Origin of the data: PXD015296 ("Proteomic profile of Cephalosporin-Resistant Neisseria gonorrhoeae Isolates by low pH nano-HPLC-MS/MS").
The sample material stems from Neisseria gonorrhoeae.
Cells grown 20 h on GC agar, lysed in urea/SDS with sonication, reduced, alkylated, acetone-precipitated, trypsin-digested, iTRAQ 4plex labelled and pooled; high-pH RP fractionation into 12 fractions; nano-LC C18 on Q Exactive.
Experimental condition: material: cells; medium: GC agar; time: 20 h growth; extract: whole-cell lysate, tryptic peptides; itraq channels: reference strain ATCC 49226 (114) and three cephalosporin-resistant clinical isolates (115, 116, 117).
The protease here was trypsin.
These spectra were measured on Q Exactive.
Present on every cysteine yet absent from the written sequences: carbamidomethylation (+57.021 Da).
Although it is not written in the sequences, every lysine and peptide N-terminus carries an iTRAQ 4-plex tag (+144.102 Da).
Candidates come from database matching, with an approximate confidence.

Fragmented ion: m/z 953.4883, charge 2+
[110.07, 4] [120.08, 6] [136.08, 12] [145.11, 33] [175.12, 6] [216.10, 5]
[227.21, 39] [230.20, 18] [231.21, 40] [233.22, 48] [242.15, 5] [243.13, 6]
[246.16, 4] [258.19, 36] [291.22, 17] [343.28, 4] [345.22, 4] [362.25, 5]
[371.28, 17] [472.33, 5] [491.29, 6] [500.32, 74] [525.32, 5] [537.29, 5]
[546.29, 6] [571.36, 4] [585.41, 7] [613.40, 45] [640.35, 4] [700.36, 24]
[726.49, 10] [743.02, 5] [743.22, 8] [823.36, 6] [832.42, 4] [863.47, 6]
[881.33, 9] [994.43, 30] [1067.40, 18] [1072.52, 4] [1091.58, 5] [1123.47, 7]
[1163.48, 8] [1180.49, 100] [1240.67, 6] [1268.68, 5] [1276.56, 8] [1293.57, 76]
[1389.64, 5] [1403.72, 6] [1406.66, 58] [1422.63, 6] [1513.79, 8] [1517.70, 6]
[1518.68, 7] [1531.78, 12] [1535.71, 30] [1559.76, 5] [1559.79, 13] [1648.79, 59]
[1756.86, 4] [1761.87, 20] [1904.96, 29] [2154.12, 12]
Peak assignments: no ion series assigned
Suggested sequence: none found